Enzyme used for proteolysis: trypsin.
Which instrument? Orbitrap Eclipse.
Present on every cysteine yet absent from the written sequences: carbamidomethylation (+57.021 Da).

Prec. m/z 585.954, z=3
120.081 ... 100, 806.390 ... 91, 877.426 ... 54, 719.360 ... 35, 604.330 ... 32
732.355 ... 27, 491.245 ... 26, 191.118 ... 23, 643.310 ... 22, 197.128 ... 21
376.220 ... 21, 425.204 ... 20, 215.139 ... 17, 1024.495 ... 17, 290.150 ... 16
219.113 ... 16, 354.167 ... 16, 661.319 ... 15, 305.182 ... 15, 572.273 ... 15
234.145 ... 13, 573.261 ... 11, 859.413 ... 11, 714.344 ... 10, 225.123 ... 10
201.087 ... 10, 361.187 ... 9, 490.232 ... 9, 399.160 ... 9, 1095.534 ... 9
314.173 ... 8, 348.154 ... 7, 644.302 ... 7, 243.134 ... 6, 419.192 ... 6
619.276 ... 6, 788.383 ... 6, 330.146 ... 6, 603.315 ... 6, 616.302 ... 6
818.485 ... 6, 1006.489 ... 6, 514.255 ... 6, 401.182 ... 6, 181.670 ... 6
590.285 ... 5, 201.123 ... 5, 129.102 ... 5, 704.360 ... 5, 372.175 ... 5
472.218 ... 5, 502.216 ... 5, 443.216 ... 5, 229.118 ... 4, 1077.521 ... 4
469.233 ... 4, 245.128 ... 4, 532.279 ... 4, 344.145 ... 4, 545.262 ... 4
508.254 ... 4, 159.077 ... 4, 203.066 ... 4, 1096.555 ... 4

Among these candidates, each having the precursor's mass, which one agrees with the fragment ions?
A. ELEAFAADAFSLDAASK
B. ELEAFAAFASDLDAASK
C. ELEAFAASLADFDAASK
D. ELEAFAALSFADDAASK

Candidate B: ELEAFAAFASDLDAASK.

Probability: 0.99
Assignments: 120.081 imm(F), 806.390 y8, 877.426 y9, 719.360 y7, 604.330 y6, 732.355 b7, 491.245 y5, 191.118 AF-CO internal, 643.310 b6-H2O, 376.220 y4, 425.204 b4-H2O, 215.139 a2, 1024.495 y10, 290.150 AFA internal, 219.113 AF internal, 354.167 b3-H2O, 661.319 b6, 305.182 y3, 572.273 b5-H2O, 234.145 y2, 859.413 y9-H2O, 714.344 b7-H2O, 225.123 b2-H2O, 201.087 EA internal, 361.187 AFAA internal, 1095.534 y11, 314.173 LEA internal, 348.154 EAF internal, 243.134 b2, 419.192 EAFA internal, 788.383 y8-H2O, 330.146 EAF-H2O internal, 1006.489 y10-H2O, 590.285 b5, 201.123 DL-CO internal, 129.102 y1-H2O, 704.360 a7, 372.175 b3, 443.216 b4, 229.118 DL internal, 1077.521 y11-H2O, 344.145 DLD internal, 159.077 AS internal, 203.066 SD internal